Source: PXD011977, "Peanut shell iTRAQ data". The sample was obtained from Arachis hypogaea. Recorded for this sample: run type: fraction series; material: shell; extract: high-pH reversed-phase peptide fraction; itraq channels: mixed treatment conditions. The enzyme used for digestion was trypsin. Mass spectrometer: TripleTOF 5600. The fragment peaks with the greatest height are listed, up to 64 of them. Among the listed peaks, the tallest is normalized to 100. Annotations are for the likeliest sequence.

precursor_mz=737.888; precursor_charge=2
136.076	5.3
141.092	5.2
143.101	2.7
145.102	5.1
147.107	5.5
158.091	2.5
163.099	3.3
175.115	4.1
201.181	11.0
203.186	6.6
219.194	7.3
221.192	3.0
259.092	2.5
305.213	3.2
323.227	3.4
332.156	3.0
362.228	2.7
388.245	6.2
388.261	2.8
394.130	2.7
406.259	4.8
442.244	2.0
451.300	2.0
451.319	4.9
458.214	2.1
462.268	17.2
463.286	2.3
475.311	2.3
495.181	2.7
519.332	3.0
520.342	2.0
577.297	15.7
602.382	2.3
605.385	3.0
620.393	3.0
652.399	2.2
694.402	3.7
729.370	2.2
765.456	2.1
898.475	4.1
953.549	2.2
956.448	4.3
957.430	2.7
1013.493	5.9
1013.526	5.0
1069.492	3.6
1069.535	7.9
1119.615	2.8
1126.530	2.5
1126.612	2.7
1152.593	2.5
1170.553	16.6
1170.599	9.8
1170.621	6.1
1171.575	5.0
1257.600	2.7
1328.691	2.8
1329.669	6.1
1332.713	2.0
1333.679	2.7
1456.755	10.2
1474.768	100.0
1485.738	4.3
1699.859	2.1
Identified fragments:
mz,ion
1474.77,parent
462.27,y(4)
577.30,y(5)
1069.54,y(9)
1013.49,b(6)
136.08,Imm-Y
406.26,b(1)
956.45,y(8)
898.48,b(5)
305.21,cleaved tag
332.16,y(3)-NH3
620.39,b(3)
1126.61,b(7)
158.09,y(1)-NH3
602.38,b(3)-H2O
729.37,parent-NH3^2+
765.46,b(4)-H2O
Matches: {"[iTRAQ8plex]-TITYDDLSSR": "99%"}
Molecular formula: C56[13C]7H103N16[15N]O23; Calculated mass: 1473.7618 Da; Intensity explained: 48%; Bonds covered: 6 of 9; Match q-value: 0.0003; Neutral mass: 1473.761 Da